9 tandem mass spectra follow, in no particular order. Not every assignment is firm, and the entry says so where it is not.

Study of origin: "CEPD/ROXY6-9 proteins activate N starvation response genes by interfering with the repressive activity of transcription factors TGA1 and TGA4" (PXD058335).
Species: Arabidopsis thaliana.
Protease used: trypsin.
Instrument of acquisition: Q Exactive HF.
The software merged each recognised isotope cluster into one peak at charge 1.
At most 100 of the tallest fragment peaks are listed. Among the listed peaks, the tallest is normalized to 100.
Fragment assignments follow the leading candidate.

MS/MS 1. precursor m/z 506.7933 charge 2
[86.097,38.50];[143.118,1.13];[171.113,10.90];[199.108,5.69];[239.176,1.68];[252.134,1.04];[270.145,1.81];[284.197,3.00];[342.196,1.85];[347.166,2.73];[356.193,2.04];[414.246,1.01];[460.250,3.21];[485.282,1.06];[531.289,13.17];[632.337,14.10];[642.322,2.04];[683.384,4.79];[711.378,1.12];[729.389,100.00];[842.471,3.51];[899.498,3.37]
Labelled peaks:
347.166,y3 +S(+27.99)GR
460.250,y4 +I
531.289,y5 +A
632.337,y6 +T
729.389,y7 +P
842.471,y8 +L
899.498,y9 +G
171.113,b2 +LG
284.197,b3 +L
711.378,y7-H2O
356.193,y7-H2O^2
143.118,a2
199.108,internal-PT
252.134,internal-PTA-H2O
270.145,internal-PTA
86.097,immonium L/I
Ranking:
1) LGLPTAIS(+27.99)GR 85%
Molecular formula: C44H77N13O14
Monoisotopic mass: 1011.5713 Da
Error: +0.7 ppm
Residues the ladder does not order: S8-R10

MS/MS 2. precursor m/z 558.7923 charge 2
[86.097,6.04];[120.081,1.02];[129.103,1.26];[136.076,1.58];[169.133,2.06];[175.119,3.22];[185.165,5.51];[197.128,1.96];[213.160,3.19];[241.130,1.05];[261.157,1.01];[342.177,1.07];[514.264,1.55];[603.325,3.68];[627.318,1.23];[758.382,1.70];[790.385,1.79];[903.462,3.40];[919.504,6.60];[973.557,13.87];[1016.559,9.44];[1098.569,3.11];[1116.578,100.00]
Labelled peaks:
175.119,y1 +R
603.325,y5
973.557,y8 +ITR
514.264,b4
758.382,b6 +PF
342.177,y3-NH3
1116.578,prec
86.097,immonium L/I
120.081,immonium F
Ranking:
1) (+27.99)-DITRPFPSR 85%
Molecular formula: C49H77N15O15
Monoisotopic mass: 1115.5724 Da
Error: -2.1 ppm
Residues the ladder does not order: I2-R4, P5-F6, P7-S8

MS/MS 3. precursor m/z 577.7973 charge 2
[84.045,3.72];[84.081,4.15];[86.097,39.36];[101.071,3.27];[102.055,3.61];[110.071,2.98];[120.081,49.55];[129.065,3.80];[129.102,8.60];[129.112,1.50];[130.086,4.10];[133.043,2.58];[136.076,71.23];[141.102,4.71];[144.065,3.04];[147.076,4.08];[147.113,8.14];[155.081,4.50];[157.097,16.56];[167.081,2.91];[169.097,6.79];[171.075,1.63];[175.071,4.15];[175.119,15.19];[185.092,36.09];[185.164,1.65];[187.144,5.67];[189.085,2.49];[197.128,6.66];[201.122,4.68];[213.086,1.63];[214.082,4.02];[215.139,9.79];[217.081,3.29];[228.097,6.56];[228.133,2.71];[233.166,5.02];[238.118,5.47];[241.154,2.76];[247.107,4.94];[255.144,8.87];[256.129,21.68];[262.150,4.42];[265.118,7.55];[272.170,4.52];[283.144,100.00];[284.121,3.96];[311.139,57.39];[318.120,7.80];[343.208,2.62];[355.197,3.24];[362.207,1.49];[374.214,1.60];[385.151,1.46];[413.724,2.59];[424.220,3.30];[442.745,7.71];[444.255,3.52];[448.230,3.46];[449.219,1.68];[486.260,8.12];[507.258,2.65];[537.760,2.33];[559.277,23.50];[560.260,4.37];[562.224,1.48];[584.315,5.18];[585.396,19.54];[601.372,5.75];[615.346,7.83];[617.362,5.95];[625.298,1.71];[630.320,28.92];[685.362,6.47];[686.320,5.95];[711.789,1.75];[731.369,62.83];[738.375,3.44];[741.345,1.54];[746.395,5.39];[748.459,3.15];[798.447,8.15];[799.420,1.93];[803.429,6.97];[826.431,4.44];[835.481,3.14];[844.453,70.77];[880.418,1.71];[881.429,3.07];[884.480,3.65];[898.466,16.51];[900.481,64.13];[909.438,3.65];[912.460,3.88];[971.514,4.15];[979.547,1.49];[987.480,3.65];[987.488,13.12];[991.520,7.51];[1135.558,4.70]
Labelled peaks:
175.119,y1 +R
272.170,y2 +P
343.208,y3 +A
444.255,y4 +T
630.320,y6 +AS(+27.99)
731.369,y7 +T
844.453,y8 +L
991.520,y9 +F
311.139,b2 +YF
424.220,b3 +L
255.144,y2-NH3
413.724,y8-H2O^2
507.258,b4-H2O
283.144,a2
141.102,internal-AP-CO
169.097,internal-AP
187.144,internal-LT-CO
197.128,internal-LT-H2O
215.139,internal-LT
217.081,internal-S(+27.99)T
362.207,internal-FLT
86.097,immonium L/I
120.081,immonium F
129.112,immonium R
136.076,immonium Y
Ranking:
1) YFLTAS(+27.99)TAPR 85%
Molecular formula: C53H79N13O16
Monoisotopic mass: 1153.5768 Da
Error: +2.8 ppm
Residues the ladder does not order: A5-S6

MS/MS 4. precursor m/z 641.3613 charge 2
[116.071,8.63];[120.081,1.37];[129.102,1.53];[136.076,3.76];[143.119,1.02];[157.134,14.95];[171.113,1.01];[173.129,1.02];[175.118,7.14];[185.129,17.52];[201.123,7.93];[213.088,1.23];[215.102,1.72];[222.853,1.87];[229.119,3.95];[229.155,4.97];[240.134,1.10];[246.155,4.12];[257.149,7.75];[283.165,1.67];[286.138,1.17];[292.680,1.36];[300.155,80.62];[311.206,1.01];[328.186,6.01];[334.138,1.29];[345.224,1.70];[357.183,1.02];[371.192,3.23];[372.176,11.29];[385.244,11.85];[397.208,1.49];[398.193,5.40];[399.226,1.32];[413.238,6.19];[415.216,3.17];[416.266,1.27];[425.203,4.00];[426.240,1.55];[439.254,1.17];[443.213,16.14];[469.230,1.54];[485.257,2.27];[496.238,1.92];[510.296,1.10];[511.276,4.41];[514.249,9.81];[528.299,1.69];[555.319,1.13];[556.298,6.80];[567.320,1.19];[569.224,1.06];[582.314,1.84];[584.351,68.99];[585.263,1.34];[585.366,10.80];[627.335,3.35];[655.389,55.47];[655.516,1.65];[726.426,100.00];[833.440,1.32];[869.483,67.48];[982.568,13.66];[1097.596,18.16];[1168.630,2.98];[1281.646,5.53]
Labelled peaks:
175.118,y1 +R
246.155,y2 +A
345.224,y3 +V
416.266,y4 +A
584.351,y6 +PA
292.680,y6^2
655.389,y7 +A
726.426,y8 +A
869.483,y9 +E(+14.02)
982.568,y10 +L
1097.596,y11 +D
1168.630,y12 +A
185.129,b2 +LA
300.155,b3 +D
413.238,b4 +L
556.298,b5 +E(+14.02)
627.335,b6 +A
567.320,y6-NH3
426.240,y9-H2O^2
157.134,a2
385.244,a4
143.119,internal-AV-CO
171.113,internal-AV
201.123,internal-DL-CO
215.102,internal-E(+14.02)A
229.119,internal-DL
229.155,internal-LE(+14.02)-CO
240.134,internal-AAP
257.149,internal-LE(+14.02)
286.138,internal-E(+14.02)AA
328.186,internal-LE(+14.02)A
372.176,internal-DLE(+14.02)
399.226,internal-LE(+14.02)AA
443.213,internal-ADLE(+14.02)
Ranking:
1) LADLE(+14.02)AAPAAVAR 90%
Molecular formula: C56H96N16O18
Monoisotopic mass: 1280.7089 Da
Error: -0.6 ppm
Residues the ladder does not order: P8-A9

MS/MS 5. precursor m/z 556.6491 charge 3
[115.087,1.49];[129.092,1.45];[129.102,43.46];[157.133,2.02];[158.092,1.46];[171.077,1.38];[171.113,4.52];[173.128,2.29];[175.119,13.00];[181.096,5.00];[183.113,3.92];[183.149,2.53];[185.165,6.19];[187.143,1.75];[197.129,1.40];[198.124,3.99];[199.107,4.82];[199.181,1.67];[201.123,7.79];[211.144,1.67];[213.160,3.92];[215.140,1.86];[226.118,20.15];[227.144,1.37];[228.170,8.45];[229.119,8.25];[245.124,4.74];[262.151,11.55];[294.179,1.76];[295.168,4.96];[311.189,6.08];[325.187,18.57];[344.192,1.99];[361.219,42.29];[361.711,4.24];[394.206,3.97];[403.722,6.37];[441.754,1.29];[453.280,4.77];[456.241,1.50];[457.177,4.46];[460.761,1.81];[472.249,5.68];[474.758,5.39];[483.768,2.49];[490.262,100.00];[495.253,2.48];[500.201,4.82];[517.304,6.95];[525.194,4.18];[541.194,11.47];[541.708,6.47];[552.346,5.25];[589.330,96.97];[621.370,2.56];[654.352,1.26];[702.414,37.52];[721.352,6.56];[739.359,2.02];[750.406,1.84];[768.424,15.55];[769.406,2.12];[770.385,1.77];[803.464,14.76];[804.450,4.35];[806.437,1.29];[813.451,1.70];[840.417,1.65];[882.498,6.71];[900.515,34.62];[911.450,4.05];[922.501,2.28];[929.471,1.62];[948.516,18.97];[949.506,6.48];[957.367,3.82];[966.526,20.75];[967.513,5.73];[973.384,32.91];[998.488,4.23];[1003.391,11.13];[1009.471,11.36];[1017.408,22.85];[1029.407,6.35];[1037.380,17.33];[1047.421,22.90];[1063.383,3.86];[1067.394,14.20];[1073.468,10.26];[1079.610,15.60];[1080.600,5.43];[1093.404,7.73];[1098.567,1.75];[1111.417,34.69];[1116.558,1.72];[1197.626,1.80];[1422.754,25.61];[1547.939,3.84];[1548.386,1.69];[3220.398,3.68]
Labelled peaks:
175.119,y1 +R
262.151,y2 +S
361.219,y3 +V
490.262,y4 +E
589.330,y5 +V
295.168,y5^2
702.414,y6 +L
803.464,y7 +T
900.515,y8 +P
228.170,b2 +KV
453.280,b4 +PQ
227.144,b4^2
552.346,b5 +V
768.424,b7 +ST(+27.99)
966.526,b9 +PT
483.768,b9^2
1079.610,b10 +L
158.092,y1-NH3
245.124,y2-NH3
344.192,y3-NH3
472.249,y4-H2O
882.498,y8-H2O
441.754,y8-H2O^2
1422.754,y13-H2O
211.144,b2-NH3
621.370,b6-H2O
311.189,b6-H2O^2
948.516,b9-H2O
949.506,b9-NH3
474.758,b9-H2O^2
171.113,internal-PT-CO
181.096,internal-PT-H2O
185.165,internal-LV-CO
187.143,internal-TL-CO
197.129,internal-VP
198.124,internal-PQ-CO
199.107,internal-PT
201.123,internal-VE-CO
213.160,internal-LV
215.140,internal-TL
226.118,internal-PQ
229.119,internal-VE
325.187,internal-VPQ
Ranking:
1) KVPQVST(+27.99)PTLVEVSR 85%
2) KVPQVS(+27.99)TPTLVEVSR 5%
Same sequence; the site is what is uncertain.
Molecular formula: C73H126N20O24
Monoisotopic mass: 1666.9254 Da
Error: +0.1 ppm
Residues the ladder does not order: K1-V2, P3-Q4, S6-T7

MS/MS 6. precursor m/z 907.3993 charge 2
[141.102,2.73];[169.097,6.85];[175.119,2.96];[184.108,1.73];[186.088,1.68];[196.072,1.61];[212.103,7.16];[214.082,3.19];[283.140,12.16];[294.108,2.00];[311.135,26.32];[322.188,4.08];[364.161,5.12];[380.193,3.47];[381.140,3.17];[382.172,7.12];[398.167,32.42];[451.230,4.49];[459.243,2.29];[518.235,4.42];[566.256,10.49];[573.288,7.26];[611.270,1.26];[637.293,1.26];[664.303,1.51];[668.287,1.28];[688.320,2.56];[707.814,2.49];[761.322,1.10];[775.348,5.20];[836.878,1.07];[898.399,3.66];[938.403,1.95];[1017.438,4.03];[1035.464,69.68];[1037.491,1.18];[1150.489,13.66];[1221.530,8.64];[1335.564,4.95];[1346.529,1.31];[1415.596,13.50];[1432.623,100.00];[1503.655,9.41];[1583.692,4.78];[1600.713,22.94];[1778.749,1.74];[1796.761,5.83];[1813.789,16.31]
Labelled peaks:
175.119,y1 +R
322.188,y2 +F
459.243,y3 +H
573.288,y4 +N
688.320,y5 +D
775.348,y6 +S
938.403,y7 +Y
1035.464,y8 +P
518.235,y8^2
1150.489,y9 +D
1221.530,y10 +A
611.270,y10^2
1335.564,y11 +N
668.287,y11^2
1432.623,y12 +P
1503.655,y13 +A
1600.713,y14 +P
214.082,b2 +(+27.99)-NA
311.135,b3 +P
382.172,b4 +A
664.303,b7 +PNA
1415.596,y12-NH3
707.814,y12-H2O^2
1583.692,y14-NH3
196.072,b2-H2O
294.108,b3-NH3
364.161,b4-H2O
761.322,b8-H2O
186.088,a2
283.140,a3
898.399,prec-H2O^2
1813.789,prec
141.102,internal-AP-CO
169.097,internal-AP
184.108,internal-PN-CO
212.103,internal-PN
380.193,internal-PAPN
398.167,internal-PNAD
451.230,internal-PAPNA
566.256,internal-PAPNAD
Ranking:
1) (+27.99)-NAPAPNADPYSDNHFR 85%
Molecular formula: C78H108N24O27
Monoisotopic mass: 1812.7816 Da
Error: +1.4 ppm
Protein: Phragmoplastin DRP1C (DRP1C, Q8LF21)
Taxon: Arabidopsis thaliana
Residues the ladder does not order: N1-A2

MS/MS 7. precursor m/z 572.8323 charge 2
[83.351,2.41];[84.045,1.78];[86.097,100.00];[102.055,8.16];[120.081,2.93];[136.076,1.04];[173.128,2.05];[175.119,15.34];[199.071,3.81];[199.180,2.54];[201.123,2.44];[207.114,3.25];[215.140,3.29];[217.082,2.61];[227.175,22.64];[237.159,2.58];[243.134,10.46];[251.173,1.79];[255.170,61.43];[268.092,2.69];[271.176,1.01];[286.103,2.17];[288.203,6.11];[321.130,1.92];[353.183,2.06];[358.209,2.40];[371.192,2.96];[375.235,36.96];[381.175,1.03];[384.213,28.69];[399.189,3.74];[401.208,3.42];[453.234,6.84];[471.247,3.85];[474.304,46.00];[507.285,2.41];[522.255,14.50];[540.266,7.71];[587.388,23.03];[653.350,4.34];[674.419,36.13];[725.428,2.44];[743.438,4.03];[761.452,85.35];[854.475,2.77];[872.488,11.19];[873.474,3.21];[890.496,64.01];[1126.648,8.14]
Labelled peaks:
175.119,y1 +R
288.203,y2 +I
375.235,y3 +S
474.304,y4 +V
587.388,y5 +I
674.419,y6 +S
761.452,y7 +S
890.496,y8 +E
255.170,b2 +(+27.99)-LI
384.213,b3 +E
471.247,b4 +S
271.176,y2-NH3
358.209,y3-NH3
743.438,y7-H2O
872.488,y8-H2O
873.474,y8-NH3
237.159,b2-H2O
453.234,b4-H2O
540.266,b5-H2O
653.350,b6-H2O
227.175,a2
173.128,internal-SI-CO
199.071,internal-ES-H2O
201.123,internal-SI
215.140,internal-IE-CO
217.082,internal-ES
243.134,internal-IE
84.045,immonium E-H2O
86.097,immonium L/I
102.055,immonium E
Ranking:
1) (+27.99)-LIESSIVSIR 85%
Molecular formula: C50H89N13O17
Monoisotopic mass: 1143.6499 Da
Error: +0.1 ppm
Residues the ladder does not order: L1-I2

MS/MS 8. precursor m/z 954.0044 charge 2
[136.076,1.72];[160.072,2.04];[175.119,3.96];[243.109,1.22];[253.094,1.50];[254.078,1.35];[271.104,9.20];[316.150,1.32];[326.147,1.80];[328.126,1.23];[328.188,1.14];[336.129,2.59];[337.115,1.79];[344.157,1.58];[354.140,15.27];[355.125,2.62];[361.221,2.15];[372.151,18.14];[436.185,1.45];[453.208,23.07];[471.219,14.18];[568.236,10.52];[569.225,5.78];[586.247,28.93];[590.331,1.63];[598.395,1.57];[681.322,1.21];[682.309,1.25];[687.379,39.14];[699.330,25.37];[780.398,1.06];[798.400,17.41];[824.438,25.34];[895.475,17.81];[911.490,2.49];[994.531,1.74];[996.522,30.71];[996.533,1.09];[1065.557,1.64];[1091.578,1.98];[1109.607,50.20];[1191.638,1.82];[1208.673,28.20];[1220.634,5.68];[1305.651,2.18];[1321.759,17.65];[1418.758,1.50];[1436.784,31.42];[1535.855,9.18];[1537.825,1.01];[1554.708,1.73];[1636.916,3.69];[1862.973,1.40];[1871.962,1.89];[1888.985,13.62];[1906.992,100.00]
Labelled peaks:
175.119,y1 +R
361.221,y3 +SV
590.331,y5 +TQ
687.379,y6 +P
824.438,y7 +H
895.475,y8 +A
996.522,y9 +T
1109.607,y10 +L
1208.673,y11 +V
1321.759,y12 +L
1436.784,y13 +D
1535.855,y14 +V
1636.916,y15 +T
271.104,b2 +(+27.99)-NQ
372.151,b3 +T
471.219,b4 +V
586.247,b5 +D
699.330,b6 +L
798.400,b7 +V
911.490,b8 +L
1220.634,b11 +TAH
1191.638,y11-NH3
253.094,b2-H2O
254.078,b2-NH3
354.140,b3-H2O
355.125,b3-NH3
453.208,b4-H2O
568.236,b5-H2O
569.225,b5-NH3
681.322,b6-H2O
682.309,b6-NH3
1065.557,b10-H2O
243.109,a2
344.157,a3
1906.992,prec
316.150,internal-TVD
328.188,internal-VDL
Ranking:
1) (+27.99)-NQTVDLVLTAHPTQSVR 75%

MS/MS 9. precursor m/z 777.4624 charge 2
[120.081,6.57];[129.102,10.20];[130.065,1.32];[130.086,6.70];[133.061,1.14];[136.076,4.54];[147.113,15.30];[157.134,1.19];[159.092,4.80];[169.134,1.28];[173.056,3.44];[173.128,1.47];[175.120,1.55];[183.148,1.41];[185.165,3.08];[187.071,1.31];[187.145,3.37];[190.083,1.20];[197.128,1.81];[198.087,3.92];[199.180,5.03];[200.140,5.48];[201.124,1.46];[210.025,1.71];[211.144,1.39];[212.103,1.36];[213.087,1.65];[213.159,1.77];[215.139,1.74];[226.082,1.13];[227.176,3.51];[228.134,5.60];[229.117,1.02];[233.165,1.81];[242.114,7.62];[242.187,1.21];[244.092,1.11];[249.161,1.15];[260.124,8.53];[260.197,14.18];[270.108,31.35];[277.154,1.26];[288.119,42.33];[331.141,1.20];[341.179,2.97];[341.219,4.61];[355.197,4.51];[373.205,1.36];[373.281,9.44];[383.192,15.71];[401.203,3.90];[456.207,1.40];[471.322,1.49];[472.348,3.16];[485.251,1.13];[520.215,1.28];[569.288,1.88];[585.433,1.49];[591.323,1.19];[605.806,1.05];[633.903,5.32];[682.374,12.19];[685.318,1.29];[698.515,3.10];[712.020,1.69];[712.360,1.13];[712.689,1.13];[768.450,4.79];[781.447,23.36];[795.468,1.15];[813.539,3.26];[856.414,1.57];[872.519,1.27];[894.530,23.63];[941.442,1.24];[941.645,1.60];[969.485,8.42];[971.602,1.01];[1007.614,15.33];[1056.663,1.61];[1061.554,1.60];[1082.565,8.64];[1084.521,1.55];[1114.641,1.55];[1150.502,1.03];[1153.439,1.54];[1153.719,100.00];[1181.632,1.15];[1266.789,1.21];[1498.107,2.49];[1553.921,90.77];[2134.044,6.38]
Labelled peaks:
147.113,y1 +K
260.197,y2 +I
373.281,y3 +L
472.348,y4 +V
585.433,y5 +L
698.515,y6 +I
813.539,y7 +D
941.645,y8 +K
471.322,y8^2
1056.663,y9 +D
1153.719,y10 +P
1266.789,y11 +I
633.903,y11^2
187.071,b2 +(+27.99)-TG
288.119,b3 +T
401.203,b4 +I
969.485,b9
485.251,b9^2
1082.565,b10 +L
1181.632,b11 +V
591.323,b11^2
129.102,y1-H2O
130.086,y1-NH3
242.187,y2-H2O
270.108,b3-H2O
383.192,b4-H2O
260.124,a3
373.205,a4
768.450,prec-H2O^2
1553.921,prec
183.148,internal-IP-CO
185.165,internal-LV-CO
187.145,internal-TI-CO
197.128,internal-TI-H2O
199.180,internal-IL-CO
201.124,internal-DI-CO
211.144,internal-IP
213.087,internal-PD
213.159,internal-LV
215.139,internal-TI
227.176,internal-IL
229.117,internal-DI
341.179,internal-PDK
456.207,internal-PDKD
569.288,internal-PDKDI
682.374,internal-PDKDIL
Ranking:
1) (+27.99)-TGTIPDKDILVLIK 70%
2) T(+27.99)GTIPDKDILVLIK 20%
Same sequence; the site is what is uncertain.
Protein: S-adenosylmethionine synthase 3 (METK3, Q9SJL8)
Taxon: Arabidopsis thaliana